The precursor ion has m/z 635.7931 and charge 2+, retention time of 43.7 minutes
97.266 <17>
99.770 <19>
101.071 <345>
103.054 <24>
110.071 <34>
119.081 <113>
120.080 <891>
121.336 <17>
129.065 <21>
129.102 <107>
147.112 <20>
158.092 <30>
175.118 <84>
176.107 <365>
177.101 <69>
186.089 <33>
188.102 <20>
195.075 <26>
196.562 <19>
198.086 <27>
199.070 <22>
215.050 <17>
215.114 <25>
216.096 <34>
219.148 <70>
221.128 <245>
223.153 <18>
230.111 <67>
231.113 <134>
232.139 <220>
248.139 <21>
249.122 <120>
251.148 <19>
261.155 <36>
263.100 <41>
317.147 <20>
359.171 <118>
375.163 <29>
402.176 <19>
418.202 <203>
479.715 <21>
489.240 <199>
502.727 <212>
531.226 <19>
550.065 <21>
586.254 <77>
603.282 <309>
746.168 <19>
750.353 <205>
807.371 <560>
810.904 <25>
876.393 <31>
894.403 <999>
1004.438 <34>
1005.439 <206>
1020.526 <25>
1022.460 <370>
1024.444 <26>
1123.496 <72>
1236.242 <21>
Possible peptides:
1. FTQSGFNAGEGR (prob. 99%)
Mods: none
Calculated monoisotopic mass: 1269.5738 Da
Precursor error: -1.7 ppm
Explained intensity: 80%
Protein: Uncharacterized protein (MEDL_47722, A0A8S3TN38)
Protein's organism: Mytilus edulis
What each peak is: 101.071 = Q immonium, 120.080 = F immonium, 129.065 = internal-AG, 158.092 = y1-NH3, 175.118 = y1, 188.102 = internal-QS-CO, 198.086 = internal-QS-H2O, 215.114 = y2-NH3, 216.096 = internal-QS, 221.128 = a2, 230.111 = internal-TQ, 231.113 = b2-H2O, 232.139 = y2, 249.122 = b2, 359.171 = b3-H2O, 418.202 = y4, 489.240 = y5, 502.727 = y10-H2O 2+, 586.254 = y6-NH3, 603.282 = y6, 750.353 = y7, 807.371 = y8, 876.393 = y9-H2O, 894.403 = y9, 1005.439 = y10-NH3, 1022.460 = y10

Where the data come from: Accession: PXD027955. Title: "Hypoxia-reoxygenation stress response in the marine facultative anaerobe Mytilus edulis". Sampled organism(s): Mytilus edulis. Sample conditions: material: digestive gland mitochondria; extract: phosphoprotein enrichment; treatment: hypoxia-reoxygenation (10 min anoxia, 15 min reoxygenation). Proteins were proteolysed with trypsin. Instrument: Q Exactive.